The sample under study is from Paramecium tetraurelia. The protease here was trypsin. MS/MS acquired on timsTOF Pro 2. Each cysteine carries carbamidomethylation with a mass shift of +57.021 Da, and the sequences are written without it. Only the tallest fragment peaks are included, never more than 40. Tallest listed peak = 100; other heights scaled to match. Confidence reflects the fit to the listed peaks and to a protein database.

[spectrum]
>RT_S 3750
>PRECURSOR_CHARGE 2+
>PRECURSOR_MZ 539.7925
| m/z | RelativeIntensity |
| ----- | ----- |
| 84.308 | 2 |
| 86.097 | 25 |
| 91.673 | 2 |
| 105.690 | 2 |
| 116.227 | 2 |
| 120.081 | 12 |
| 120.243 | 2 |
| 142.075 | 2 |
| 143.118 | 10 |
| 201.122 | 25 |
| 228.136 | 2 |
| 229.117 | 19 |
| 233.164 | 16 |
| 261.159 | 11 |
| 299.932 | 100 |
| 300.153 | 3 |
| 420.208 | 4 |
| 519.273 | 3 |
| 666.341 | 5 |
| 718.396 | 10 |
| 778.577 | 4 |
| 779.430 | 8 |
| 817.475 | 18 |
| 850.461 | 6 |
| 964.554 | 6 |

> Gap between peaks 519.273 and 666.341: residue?
Peak-to-peak difference 147.068; matches phenylalanine (F), residue mass 147.068.

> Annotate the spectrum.
immonium L/I: 86.097
immonium F: 120.081
a2: 201.122
b2: 229.117
b3: 300.153
y4: 420.208
y5: 519.273
y6: 666.341
y7: 779.430
y8: 850.461

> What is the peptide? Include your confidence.
DLALFVGSEK - 99%

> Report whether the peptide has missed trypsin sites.
None were missed.

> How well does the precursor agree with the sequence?
The expected m/z is 539.7926, making the error -0.2 ppm.

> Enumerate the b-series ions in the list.
b2 and b3.

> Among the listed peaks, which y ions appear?
y4, y5, y6, y7 and y8.